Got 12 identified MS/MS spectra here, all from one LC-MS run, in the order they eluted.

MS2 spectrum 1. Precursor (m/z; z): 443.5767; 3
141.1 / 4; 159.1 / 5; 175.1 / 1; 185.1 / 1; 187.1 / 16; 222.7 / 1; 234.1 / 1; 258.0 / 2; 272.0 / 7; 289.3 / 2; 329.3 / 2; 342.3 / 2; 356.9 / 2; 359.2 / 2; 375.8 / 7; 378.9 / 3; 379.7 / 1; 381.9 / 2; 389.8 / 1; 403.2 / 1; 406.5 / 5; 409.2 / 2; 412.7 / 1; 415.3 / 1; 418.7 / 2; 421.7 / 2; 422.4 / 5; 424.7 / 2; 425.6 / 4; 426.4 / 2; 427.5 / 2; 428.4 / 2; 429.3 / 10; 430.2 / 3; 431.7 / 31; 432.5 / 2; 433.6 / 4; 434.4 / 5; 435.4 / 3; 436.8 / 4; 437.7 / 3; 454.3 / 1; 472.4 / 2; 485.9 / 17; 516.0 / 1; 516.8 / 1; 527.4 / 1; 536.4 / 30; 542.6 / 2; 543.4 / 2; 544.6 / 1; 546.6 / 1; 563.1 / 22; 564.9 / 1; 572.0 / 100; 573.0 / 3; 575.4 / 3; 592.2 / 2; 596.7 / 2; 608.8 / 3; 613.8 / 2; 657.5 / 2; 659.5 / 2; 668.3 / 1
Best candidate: GEATLTVDAAKPR (99%)
What each peak is:
572.0	y11 2+
536.4	y10 2+
563.1	y11-NH3 2+ or y11-H2O 2+
485.9	y9 2+
187.1	b2
429.3	y8 2+
272.0	y2
378.9	y7 2+

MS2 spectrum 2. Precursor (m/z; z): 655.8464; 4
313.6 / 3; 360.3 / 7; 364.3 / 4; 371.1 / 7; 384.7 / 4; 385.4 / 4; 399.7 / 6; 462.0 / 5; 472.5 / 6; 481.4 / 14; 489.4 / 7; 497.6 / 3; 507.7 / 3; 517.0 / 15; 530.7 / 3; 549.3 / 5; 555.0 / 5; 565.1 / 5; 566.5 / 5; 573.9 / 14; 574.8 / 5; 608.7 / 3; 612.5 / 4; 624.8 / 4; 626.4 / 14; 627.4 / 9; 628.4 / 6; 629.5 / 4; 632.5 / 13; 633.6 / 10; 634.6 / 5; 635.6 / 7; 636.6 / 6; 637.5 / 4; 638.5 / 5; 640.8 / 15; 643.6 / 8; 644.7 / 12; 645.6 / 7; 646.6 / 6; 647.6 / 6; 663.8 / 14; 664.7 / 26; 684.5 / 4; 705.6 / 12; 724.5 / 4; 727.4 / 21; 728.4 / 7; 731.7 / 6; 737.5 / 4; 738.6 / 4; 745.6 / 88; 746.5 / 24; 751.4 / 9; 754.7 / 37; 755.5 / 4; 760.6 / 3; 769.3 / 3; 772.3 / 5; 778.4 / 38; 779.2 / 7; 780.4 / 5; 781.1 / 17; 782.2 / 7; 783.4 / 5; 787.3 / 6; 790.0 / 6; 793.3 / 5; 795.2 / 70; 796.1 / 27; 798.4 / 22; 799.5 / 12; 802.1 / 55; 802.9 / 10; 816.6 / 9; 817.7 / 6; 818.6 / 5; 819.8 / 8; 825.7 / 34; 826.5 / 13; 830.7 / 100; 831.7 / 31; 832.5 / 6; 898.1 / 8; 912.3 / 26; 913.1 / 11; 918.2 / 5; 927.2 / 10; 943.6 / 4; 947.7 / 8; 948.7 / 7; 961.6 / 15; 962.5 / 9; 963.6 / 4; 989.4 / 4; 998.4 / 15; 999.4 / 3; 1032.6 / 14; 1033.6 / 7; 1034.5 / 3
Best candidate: VRDLAGRPTVGFGYVAYATHEAAAK (99%)
What each peak is:
830.7	b16 2+
745.6	b14 2+
795.2	b15 2+
802.1	b23 3+
778.4	y15 2+
754.7	b21 3+
825.7	b24 3+
912.3	b17 2+
798.4	y8
727.4	y7
961.6	y9
517.0	y10 2+
998.4	b19 2+
663.8	b13 2+
1032.6	y10
626.4	y6
481.4	y9 2+
799.5	y8 isotope
927.2	y18 2+
962.5	y9 isotope
947.7	b18 2+
728.4	y7 isotope
489.4	y5
360.3	y4
612.5	b6

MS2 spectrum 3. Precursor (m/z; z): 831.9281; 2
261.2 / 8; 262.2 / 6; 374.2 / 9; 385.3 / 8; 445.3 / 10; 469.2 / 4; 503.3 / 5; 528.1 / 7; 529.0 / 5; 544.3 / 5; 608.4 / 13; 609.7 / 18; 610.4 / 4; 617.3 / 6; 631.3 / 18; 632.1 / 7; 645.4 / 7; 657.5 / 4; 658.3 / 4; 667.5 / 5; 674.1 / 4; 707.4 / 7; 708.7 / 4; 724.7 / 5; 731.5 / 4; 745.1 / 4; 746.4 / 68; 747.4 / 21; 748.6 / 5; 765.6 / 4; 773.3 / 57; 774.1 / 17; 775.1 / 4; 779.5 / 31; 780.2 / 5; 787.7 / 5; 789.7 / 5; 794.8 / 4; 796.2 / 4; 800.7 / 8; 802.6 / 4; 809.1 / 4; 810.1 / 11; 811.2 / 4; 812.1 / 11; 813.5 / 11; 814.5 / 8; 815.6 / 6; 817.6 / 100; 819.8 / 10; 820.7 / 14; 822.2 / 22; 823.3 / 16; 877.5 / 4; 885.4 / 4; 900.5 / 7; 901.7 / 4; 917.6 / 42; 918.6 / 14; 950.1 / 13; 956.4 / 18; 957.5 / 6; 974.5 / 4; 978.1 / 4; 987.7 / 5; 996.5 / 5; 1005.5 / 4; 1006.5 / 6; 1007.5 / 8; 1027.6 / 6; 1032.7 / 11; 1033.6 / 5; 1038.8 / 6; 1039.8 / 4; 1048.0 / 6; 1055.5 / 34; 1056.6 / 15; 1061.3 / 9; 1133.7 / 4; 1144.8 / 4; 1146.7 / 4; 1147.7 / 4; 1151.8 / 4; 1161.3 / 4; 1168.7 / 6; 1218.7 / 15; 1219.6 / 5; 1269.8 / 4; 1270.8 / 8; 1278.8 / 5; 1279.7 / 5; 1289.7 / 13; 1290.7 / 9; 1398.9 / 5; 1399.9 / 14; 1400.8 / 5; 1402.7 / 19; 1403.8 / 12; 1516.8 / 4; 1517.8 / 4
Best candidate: RLDMDDPIVYAINK (99%)
What each peak is:
746.4	b6
917.6	y8
1055.5	b9
747.4	b6 isotope
1402.7	b12
956.4	b8
631.3	b5
1218.7	b10
1056.6	b9 isotope
918.6	y8 isotope
820.7	y7
1289.7	b11
608.4	y5
1403.8	b12 isotope
1032.7	y9
445.3	y4
1290.7	b11 isotope
374.2	y3
385.3	b3
261.2	y2
632.1	b5 isotope
900.5	y8-NH3
707.4	y6
957.5	b8 isotope
1027.6	a9
1278.8	y11
1219.6	b10 isotope
1279.7	y11 isotope
1033.6	y9 isotope
1517.8	b13 isotope
1516.8	b13

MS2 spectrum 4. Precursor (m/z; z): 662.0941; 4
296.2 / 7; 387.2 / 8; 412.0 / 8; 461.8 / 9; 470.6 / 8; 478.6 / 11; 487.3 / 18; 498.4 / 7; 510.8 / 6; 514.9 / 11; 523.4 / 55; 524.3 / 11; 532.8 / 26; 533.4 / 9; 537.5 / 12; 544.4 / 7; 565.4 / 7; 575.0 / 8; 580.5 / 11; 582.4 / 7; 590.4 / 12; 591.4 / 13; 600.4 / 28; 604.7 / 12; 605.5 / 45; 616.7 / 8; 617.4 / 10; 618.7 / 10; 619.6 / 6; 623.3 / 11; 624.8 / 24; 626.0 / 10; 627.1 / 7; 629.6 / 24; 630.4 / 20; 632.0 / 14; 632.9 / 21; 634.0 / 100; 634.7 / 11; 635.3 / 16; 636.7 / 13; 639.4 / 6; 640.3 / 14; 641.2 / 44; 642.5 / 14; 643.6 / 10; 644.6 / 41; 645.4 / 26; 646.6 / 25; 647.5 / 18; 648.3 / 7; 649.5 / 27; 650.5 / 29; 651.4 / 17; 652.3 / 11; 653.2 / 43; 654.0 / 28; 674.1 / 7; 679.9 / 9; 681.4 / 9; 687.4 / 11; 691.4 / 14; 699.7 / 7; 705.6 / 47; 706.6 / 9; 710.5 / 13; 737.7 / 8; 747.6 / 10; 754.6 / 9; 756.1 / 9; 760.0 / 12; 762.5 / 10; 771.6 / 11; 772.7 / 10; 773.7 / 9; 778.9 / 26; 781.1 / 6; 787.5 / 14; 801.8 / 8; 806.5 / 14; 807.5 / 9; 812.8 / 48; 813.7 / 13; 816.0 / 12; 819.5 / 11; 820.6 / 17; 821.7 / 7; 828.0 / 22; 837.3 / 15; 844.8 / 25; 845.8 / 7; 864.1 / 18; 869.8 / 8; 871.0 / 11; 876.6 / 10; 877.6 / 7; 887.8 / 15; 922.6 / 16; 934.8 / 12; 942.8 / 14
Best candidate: LPTGYFVEETVHVSLPNATSNGGKK (99%)
What each peak is:
812.8	y23 3+
705.6	y14 2+ or y20 3+
691.4	y7
942.8	b17 2+
934.8	y18 2+
590.4	y6
687.4	b12 2+
762.5	y8
876.6	y9 or b16-H2O 2+

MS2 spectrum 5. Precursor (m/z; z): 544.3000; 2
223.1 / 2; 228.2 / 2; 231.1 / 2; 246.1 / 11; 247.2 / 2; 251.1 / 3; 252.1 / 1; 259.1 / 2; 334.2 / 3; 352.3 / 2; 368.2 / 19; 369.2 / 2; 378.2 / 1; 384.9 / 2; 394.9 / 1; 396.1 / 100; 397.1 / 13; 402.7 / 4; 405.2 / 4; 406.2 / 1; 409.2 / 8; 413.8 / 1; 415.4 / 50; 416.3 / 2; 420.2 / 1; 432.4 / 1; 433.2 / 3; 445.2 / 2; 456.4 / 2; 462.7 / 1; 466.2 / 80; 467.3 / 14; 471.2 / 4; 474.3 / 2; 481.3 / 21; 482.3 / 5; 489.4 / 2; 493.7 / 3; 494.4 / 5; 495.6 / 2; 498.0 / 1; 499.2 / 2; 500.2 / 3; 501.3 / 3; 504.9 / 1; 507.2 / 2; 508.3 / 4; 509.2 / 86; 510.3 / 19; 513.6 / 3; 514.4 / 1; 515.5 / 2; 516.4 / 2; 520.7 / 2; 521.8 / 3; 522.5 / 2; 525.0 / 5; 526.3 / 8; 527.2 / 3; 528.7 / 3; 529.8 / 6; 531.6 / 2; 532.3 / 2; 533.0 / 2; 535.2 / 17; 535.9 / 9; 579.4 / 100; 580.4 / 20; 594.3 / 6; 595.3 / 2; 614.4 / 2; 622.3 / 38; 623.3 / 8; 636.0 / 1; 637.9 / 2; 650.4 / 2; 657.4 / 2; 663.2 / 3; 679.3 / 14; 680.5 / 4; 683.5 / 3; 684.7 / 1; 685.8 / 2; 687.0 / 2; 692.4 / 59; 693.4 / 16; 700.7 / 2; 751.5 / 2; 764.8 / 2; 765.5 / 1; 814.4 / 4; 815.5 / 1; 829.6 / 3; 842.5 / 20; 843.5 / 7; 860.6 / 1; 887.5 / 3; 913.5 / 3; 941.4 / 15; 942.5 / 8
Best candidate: (-17.03)-QFHLLGYVK (99%)
What each peak is:
396.1	b3
579.4	y5
509.2	b4
466.2	y4
692.4	y6
415.4	y7 2+
622.3	b5
481.3	a4
580.4	y5 isotope
842.5	b7
510.3	b4 isotope
368.2	a3
535.2	parent-H2O 2+
693.4	y6 isotope
941.4	b8
679.3	b6
467.3	y4 isotope
397.1	b3 isotope
246.1	y2
942.5	b8 isotope
409.2	y3
623.3	b5 isotope
843.5	b7 isotope
594.3	a5
814.4	a7
680.5	b6 isotope
829.6	y7
913.5	a8
228.2	y2-H2O

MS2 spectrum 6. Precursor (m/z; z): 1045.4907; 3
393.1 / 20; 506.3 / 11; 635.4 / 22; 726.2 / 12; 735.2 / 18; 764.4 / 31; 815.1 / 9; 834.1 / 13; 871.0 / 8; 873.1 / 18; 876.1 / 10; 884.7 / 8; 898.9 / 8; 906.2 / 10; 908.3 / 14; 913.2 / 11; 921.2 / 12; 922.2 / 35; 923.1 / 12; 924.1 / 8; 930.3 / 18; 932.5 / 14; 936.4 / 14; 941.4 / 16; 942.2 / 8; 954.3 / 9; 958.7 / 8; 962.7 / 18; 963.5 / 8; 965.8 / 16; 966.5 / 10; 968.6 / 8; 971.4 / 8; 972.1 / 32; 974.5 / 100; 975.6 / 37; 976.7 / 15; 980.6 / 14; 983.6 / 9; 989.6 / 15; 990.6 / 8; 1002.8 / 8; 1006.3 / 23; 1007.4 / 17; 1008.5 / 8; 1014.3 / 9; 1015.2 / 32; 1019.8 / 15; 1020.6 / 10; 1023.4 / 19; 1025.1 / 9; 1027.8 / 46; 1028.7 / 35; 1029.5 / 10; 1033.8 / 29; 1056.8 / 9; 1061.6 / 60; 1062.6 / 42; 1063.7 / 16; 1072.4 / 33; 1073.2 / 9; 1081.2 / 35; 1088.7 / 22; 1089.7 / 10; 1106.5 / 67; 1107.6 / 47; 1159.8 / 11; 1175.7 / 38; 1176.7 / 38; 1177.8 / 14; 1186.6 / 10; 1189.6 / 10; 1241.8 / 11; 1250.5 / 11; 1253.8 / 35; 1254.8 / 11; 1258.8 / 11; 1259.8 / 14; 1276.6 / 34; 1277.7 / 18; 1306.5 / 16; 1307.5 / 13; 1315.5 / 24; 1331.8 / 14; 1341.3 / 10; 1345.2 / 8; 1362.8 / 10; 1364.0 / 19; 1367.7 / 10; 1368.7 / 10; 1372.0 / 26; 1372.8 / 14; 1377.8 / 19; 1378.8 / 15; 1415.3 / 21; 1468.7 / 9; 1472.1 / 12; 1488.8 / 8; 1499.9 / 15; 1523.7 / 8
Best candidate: ENLVANHASAVFNTC(+57.02)ETTNSPIEELSMR (99%)
What each peak is:
974.5	y8
1106.5	b11
1061.6	y9
1107.6	b11 isotope
1062.6	y9 isotope
1175.7	y10
975.6	y8 isotope
1081.2	b20 2+
1253.8	b12
1276.6	y11
1015.2	y17 2+
764.4	y6
635.4	y5
1415.3	b26 2+
393.1	y3
1377.8	y12
930.3	b17 2+
1277.7	y11 isotope
1378.8	y12 isotope
980.6	b18 2+
834.1	y14 2+
1254.8	b12 isotope
1241.8	b23-H2O 2+
1250.5	b23 2+
506.3	y4
1367.7	b13
1368.7	b13 isotope
1468.7	b14
815.1	b15 2+
884.7	y15 2+
1002.8	y27 3+

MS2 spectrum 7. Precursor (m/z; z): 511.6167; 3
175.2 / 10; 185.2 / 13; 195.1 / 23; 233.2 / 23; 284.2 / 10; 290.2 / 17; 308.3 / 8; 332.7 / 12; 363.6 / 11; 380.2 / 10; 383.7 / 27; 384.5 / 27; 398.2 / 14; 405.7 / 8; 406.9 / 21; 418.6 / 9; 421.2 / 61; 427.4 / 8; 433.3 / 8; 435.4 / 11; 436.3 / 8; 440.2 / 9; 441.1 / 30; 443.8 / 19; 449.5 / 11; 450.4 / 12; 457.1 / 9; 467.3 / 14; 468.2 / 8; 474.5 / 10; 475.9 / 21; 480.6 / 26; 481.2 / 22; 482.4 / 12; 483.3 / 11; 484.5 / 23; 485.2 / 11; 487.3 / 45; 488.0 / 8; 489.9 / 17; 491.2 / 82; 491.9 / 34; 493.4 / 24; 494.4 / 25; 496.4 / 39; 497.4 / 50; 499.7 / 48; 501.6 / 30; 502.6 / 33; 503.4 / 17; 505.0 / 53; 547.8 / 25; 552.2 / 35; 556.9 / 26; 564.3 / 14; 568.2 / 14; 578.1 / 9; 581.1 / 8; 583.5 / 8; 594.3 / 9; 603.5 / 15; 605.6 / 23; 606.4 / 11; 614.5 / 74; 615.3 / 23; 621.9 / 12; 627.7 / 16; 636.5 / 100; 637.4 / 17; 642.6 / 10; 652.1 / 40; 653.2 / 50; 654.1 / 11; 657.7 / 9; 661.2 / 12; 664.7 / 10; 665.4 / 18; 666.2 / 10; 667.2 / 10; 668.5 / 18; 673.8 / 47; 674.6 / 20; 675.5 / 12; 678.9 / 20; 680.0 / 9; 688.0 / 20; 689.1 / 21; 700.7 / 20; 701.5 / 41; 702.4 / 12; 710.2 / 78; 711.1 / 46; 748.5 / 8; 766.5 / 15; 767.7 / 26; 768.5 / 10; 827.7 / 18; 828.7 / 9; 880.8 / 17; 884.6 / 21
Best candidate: KMPVVLVITMMDR (99%)
What each peak is:
491.2	b9 2+
421.2	y3
653.2	y5
552.2	y4
384.5	b7 2+
383.7	y6 2+
556.9	b10 2+
668.5	b6
290.2	y2
489.9	y8 2+
766.5	y6
654.1	y5 isotope
175.2	y1
433.3	y7 2+

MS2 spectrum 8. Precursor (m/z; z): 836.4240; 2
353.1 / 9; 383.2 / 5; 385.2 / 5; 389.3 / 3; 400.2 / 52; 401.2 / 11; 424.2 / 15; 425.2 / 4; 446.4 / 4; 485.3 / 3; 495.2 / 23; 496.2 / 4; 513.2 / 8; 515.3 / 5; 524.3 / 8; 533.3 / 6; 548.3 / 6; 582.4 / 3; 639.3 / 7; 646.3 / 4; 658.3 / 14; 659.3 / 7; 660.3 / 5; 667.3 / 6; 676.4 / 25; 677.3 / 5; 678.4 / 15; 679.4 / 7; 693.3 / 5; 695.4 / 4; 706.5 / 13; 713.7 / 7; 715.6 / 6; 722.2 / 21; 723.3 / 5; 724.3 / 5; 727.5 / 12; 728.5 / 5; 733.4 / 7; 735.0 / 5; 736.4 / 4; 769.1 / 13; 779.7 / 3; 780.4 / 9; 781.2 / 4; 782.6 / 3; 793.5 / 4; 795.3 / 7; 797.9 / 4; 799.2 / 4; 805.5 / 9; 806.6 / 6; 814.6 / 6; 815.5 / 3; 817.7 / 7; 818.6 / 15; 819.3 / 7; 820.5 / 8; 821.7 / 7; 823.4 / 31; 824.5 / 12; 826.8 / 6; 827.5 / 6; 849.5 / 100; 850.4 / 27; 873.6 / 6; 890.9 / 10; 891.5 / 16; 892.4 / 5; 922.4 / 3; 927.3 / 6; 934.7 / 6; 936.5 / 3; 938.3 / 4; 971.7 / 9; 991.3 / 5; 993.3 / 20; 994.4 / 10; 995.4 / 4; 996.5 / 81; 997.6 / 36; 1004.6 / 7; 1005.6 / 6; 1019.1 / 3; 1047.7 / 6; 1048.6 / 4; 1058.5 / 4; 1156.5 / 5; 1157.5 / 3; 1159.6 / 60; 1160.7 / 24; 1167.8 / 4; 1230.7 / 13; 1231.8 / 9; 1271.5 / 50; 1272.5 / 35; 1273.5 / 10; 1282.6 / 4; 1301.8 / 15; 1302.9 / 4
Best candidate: ELQAAYFPLDTFTR (99%)
What each peak is:
849.5	y7
996.5	y8
1159.6	y9
997.6	y8 isotope
823.4	b7
850.4	y7 isotope
676.4	b6
1160.7	y9 isotope
495.2	b5-H2O
424.2	b4-H2O
1301.8	y11
658.3	b6-H2O
1230.7	y10
706.5	y12-H2O 2+
824.5	b7 isotope
805.5	b7-H2O
1231.8	y10 isotope
353.1	b3-H2O
524.3	y4
513.2	b5
639.3	y5
806.6	b7-H2O isotope
677.3	b6 isotope
1302.9	y11 isotope
485.3	a5

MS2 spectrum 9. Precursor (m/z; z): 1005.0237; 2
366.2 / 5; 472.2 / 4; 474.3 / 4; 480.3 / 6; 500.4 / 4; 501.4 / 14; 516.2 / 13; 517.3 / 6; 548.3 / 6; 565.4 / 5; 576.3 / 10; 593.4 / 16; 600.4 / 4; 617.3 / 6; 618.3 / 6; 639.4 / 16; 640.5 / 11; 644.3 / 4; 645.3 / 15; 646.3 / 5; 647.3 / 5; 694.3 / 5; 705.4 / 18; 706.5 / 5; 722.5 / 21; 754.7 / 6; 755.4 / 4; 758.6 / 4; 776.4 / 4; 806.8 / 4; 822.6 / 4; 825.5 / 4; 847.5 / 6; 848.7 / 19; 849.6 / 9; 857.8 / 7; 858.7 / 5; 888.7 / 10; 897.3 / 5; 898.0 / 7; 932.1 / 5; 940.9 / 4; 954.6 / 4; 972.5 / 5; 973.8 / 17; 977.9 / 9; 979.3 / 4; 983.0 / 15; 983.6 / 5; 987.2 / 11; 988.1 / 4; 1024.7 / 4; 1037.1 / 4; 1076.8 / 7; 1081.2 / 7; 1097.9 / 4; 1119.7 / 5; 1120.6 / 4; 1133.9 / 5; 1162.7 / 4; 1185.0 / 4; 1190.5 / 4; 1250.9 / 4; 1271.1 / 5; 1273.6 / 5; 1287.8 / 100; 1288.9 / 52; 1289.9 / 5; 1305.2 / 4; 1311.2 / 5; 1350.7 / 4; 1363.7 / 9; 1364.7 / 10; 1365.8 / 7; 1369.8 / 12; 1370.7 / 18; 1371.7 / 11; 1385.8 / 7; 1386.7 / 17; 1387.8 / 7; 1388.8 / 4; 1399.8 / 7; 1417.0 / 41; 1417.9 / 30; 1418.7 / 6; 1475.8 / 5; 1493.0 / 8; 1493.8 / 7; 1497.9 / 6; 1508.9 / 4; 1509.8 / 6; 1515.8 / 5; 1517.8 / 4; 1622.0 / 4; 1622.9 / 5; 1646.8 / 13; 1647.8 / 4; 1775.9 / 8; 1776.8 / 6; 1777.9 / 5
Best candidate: MYANIEPNEVTFVLQLK (99%)
What each peak is:
1287.8	y11
1288.9	y11 isotope
1417.0	y12
1417.9	y12 isotope
722.5	b6
848.7	y7
705.4	b6-NH3
593.4	b5
501.4	y4
576.3	b5-NH3
849.6	y7 isotope
1399.8	y12-NH3
1076.8	y9
480.3	b4
706.5	b6-NH3 isotope
366.2	b3
1622.9	b14 isotope
565.4	a5
1508.9	b13
1622.0	b14
600.4	y5

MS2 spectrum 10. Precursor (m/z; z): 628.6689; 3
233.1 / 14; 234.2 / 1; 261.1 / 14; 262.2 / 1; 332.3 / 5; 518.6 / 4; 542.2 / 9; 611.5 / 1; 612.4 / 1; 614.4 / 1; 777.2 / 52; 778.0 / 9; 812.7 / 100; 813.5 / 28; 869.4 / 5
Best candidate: FLAPLDISHDWELLSK (90%)
What each peak is:
812.7	y14 2+
777.2	y13 2+
233.1	a2
261.1	b2
542.2	b5 or y14 3+
332.3	b3
518.6	y13 3+

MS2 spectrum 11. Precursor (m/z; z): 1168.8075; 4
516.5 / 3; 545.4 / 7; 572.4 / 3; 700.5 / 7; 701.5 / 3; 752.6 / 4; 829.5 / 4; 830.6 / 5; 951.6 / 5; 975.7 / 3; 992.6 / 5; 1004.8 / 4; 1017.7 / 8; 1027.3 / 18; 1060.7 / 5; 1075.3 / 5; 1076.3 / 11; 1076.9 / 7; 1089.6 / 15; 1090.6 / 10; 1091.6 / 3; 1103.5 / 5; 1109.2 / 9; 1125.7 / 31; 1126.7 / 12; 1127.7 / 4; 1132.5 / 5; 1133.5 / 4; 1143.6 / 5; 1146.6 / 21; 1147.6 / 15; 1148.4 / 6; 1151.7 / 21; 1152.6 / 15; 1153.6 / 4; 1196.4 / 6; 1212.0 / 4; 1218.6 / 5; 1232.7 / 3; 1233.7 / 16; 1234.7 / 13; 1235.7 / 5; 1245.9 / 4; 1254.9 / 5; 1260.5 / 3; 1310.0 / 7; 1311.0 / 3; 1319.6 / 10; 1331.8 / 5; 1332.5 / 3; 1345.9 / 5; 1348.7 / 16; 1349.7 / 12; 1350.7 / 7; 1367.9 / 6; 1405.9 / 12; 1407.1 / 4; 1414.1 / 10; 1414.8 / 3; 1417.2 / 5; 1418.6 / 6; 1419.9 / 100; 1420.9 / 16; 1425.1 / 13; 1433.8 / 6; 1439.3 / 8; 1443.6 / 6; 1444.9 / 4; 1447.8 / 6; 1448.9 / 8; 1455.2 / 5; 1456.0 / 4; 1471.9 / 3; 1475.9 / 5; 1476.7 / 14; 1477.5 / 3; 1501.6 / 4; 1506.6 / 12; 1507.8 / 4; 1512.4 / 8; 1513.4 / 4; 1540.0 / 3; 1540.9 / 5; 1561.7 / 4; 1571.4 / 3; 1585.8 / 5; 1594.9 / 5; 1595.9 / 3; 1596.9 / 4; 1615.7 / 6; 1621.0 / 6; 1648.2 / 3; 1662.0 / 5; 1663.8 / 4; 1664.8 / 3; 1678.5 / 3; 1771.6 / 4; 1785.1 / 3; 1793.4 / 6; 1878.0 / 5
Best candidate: FPTAPAYGLTLWDVEYPDQHRDDYVQFVDSGPYEQVNIAR (99%)
What each peak is:
1146.6	y10
1151.7	b20 2+
1348.7	y12
1233.7	y11
1089.6	y9
1147.6	y10 isotope
1476.7	b38 3+ or y38 3+
1234.7	y11 isotope
1425.1	y24 2+
1506.6	y25 2+
1405.9	a13
1349.7	y12 isotope
1076.3	b27 3+
1090.6	y9 isotope
1109.2	b28 3+
700.5	y6
1447.8	y13
1433.8	b13
1475.9	b25 2+
992.6	y8
1662.0	b15
1132.5	b11
1878.0	y31 2+
1594.9	y14
1133.5	b11 isotope
829.5	y7
1595.9	y14 isotope
701.5	y6 isotope
1540.0	b26 2+
572.4	y5

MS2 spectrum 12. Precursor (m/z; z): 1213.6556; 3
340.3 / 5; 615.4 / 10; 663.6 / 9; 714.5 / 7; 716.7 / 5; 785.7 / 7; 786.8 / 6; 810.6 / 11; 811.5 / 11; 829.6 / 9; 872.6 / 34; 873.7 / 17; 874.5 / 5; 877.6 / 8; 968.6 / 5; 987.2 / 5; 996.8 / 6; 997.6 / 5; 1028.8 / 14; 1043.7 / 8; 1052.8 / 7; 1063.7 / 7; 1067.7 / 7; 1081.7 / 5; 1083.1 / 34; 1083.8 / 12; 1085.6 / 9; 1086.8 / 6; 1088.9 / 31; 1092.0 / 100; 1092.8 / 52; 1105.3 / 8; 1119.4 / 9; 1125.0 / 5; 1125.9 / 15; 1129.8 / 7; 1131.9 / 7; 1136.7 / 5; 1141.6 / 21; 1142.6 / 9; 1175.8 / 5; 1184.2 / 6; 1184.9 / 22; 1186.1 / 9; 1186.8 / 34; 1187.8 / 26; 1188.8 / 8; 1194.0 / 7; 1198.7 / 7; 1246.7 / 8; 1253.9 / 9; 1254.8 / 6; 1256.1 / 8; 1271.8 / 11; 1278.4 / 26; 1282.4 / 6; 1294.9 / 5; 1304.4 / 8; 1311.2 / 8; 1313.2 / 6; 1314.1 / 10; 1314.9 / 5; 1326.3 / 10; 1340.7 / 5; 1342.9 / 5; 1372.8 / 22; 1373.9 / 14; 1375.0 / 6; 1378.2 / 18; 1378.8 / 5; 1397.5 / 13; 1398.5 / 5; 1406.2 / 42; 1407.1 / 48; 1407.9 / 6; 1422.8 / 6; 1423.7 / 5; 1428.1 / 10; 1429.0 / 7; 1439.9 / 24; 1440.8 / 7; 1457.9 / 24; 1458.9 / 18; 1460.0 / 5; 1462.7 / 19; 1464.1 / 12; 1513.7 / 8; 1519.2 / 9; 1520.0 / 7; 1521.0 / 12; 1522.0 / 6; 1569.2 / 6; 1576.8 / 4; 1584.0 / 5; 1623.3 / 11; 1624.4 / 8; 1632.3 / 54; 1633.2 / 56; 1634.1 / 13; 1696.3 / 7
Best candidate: TFQPELLGQAWSVPNKPLLFWGTGVSAVQQALR (99%)
What each peak is:
1092.0	y20 2+
1632.3	y30 2+
1406.2	y26 2+
872.6	y8
1186.8	y12
1187.8	y12 isotope
1457.9	b13
1439.9	b13-H2O
1372.8	y13
1184.9	y22 2+
1141.6	y21 2+
1462.7	y27 2+
1458.9	b13 isotope
1028.8	y10
1373.9	y13 isotope
1271.8	b11
1428.1	b26 2+
615.4	y5
829.6	b7
1085.6	b10
1519.2	y28 2+
1304.4	y24-H2O 2+
785.7	y7
1129.8	y11
1067.7	b10-H2O
714.5	y6
1086.8	b10 isotope
1175.8	y22-H2O 2+
1340.7	b12-H2O

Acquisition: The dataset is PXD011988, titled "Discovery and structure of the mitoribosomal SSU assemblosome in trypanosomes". This sample is of Trypanosoma brucei brucei TREU927 origin. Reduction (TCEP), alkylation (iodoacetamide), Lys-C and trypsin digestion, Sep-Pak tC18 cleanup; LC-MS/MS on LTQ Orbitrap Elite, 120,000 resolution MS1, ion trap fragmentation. Sample details: strain: TREU927; material: affinity-purified mitoribosomal small subunit assembly intermediate. The proteins had been digested by trypsin. Mass spectrometer: LTQ Orbitrap Elite. Low-resolution MS/MS; allow 0.5 m/z on fragment masses.